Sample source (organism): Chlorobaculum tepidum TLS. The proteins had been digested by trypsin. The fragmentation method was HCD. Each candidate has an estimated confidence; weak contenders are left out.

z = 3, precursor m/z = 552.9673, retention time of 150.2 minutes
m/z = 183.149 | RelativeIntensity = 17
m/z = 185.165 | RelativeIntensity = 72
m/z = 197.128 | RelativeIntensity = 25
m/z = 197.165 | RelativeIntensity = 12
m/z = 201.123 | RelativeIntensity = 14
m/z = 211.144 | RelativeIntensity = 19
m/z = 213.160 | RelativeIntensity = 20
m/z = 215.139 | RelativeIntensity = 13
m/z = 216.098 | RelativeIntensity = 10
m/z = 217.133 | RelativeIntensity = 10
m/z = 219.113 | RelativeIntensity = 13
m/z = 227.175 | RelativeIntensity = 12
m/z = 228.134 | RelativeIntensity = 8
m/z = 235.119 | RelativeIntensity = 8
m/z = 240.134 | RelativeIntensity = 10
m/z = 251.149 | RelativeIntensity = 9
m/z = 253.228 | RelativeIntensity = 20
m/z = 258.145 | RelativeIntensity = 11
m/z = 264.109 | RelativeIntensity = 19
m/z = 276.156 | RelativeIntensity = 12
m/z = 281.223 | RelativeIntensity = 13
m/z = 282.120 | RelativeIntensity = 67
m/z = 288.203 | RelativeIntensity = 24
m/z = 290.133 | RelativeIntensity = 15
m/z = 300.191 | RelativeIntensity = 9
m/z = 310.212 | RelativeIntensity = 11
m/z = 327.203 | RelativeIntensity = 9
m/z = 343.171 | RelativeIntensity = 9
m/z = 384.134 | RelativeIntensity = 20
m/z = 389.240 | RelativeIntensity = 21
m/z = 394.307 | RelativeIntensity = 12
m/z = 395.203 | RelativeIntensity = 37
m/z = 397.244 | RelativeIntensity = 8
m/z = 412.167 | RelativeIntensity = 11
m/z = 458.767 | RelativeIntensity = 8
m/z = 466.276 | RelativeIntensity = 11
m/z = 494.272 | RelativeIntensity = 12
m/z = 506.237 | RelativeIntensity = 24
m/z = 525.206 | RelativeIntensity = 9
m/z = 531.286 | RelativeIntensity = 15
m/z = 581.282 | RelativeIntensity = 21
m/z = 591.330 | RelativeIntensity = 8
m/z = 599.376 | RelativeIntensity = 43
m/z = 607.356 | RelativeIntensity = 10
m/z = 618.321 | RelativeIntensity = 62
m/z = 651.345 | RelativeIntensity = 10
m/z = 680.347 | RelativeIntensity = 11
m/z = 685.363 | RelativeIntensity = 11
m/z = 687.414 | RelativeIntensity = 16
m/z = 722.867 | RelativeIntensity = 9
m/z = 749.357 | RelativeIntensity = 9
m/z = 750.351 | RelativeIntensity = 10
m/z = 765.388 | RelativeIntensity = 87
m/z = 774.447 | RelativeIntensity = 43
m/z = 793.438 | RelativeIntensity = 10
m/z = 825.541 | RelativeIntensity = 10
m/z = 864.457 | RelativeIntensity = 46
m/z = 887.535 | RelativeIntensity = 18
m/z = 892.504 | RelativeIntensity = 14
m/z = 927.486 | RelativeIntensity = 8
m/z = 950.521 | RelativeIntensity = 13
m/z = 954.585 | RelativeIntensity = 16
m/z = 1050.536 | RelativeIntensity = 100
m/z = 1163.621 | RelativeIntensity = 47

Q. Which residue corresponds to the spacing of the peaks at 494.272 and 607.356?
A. The two peaks differ by 113.084; this matches leucine or isoleucine (L/I), residue mass 113.084.

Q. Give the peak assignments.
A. [(288.20, "y2"), (531.29, "y4"), (618.32, "y5"), (765.39, "y6"), (864.46, "y7"), (1050.54, "y8"), (1163.62, "y9"), (722.87, "y12^2+"), (213.16, "b2"), (300.19, "b3"), (494.27, "b5"), (607.36, "b6"), (793.44, "b7"), (892.50, "b8"), (185.17, "a2"), (466.28, "a5"), (251.15, "internal-HL"), (264.11, "internal-SGH-H2O"), (282.12, "internal-SGH"), (395.20, "internal-SGHL")]

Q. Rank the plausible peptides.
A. LVSGHLWVFSNELR
Chance of being right: 99%
Could also be: none

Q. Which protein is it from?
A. Uncharacterized protein (CT1213, Q8KD42), residues 14 to 27.

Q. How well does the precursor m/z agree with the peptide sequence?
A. By calculation the m/z is 552.9667, which means an error of +1.0 ppm.

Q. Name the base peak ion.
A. m/z 1050.536, ion y8, the last 8 residues (WVFSNELR), charge 1+.